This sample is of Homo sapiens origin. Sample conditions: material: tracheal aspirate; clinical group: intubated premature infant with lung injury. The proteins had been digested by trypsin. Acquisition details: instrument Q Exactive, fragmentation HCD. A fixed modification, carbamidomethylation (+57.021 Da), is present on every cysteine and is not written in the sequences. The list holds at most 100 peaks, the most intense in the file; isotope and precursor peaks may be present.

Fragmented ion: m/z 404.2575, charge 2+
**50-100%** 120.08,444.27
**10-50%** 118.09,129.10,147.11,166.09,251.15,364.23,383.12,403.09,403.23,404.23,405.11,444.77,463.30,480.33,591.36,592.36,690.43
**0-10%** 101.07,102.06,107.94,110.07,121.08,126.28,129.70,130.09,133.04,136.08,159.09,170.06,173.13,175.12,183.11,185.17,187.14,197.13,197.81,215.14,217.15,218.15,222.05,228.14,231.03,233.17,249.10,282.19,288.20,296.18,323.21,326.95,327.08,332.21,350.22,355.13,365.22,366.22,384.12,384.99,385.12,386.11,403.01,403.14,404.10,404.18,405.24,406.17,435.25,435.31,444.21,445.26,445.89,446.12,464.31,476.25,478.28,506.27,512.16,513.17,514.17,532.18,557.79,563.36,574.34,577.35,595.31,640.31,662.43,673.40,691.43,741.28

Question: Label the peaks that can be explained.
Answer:
118.09 y1
217.15 y2
251.15 b2
364.23 b3
463.30 b4
591.36 b5
296.18 b5(2+)
690.43 b6
673.40 b6-NH3
435.31 a4
563.36 a5
350.22 int(HIV)
478.28 int(HIVQ)
101.07 immonium Q
110.07 immonium H
464.31 b4 isotope
592.36 b5 isotope
691.43 b6 isotope

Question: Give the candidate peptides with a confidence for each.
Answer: LHIVQVV, probability 95%

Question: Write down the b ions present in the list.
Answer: b2, b3, b4, b5 and b6.

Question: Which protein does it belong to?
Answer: Chloride intracellular channel protein 1 (CLIC1, O00299), residues 184 to 190.